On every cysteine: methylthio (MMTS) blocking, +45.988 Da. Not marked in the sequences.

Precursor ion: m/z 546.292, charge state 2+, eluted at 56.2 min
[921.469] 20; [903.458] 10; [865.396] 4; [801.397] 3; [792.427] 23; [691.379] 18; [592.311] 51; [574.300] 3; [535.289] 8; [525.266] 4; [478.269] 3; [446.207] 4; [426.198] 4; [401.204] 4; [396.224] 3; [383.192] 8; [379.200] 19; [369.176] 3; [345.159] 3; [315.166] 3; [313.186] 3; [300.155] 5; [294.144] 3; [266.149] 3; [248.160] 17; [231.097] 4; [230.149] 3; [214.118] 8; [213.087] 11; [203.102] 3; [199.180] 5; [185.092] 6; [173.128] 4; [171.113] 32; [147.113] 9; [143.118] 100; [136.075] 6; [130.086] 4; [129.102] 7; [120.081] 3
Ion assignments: 129.10: y1-H2O; 130.09: y1-NH3; 143.12: a2; 147.11: y1; 171.11: b2; 203.10: int(ET-CO); 213.09: int(ET-H2O); 214.12: int(VGG); 230.15: y2-H2O; 231.10: int(ET); 248.16: y2; 300.16: b3; 313.19: int(VGGV); 315.17: int(TVGG); 345.16: int(GGVM); 379.20: y3; 383.19: b4-H2O; 401.20: b4; 478.27: y4; 535.29: y5; 574.30: y6-H2O; 592.31: y6; 691.38: y7; 792.43: y8; 903.46: y9-H2O; 921.47: y9
Best match: GIETVGGVMTK
Posterior probability: 99%
Competing matches: none in contention
Share of listed intensity explained: 88%
Neutral mass: 1090.569 Da
Stretches of unproven order: G1-I2

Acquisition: Material from Marchantia polymorpha was analysed. Proteolytic enzyme: trypsin. Fragmentation was carried out by HCD, with Orbitrap Exploris 480 as the instrument.